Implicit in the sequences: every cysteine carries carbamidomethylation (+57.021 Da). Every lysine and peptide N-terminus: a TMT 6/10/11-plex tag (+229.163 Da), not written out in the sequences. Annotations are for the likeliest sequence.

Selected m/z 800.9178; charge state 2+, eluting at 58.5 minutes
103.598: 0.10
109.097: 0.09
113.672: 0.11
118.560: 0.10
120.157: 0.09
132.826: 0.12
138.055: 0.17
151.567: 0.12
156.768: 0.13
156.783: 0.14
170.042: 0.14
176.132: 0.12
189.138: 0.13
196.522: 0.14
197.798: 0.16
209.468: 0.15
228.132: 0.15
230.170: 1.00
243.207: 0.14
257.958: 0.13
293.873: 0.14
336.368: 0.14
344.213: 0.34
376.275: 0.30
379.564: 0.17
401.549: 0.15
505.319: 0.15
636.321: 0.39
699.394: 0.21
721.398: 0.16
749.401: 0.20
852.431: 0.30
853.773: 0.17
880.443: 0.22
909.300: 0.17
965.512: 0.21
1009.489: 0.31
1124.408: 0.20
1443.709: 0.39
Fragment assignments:
| m/z | ion |
|---|---|
| 230.170 | tag ion |
| 636.321 | b3 |
| 344.213 | b1 |
| 1009.489 | b6 |
| 376.275 | y1 |
| 852.431 | y5 |
| 880.443 | b5 |
| 965.512 | y6 |
| 749.401 | b4 |
| 721.398 | y4 |
| 505.319 | y2 |
Sequences that fit: {"NYELMESEK": "99%"}
Modifications: only the fixed ones; Chemical formula: C64[13C]8H115N13[15N]2O23S; Precursor error: -0.6 ppm; Matched intensity: 46%; Protein match: Erlin (ERLIN2, A0ABI7ZYQ8); Position in protein: 188-196; Organism: Felis catus

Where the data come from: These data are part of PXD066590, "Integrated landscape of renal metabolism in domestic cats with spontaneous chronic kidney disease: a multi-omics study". Species of origin: Felis catus. Conditions of this sample: material: kidney medulla. Digestion was done with trypsin. The instrument was Orbitrap Fusion Lumos.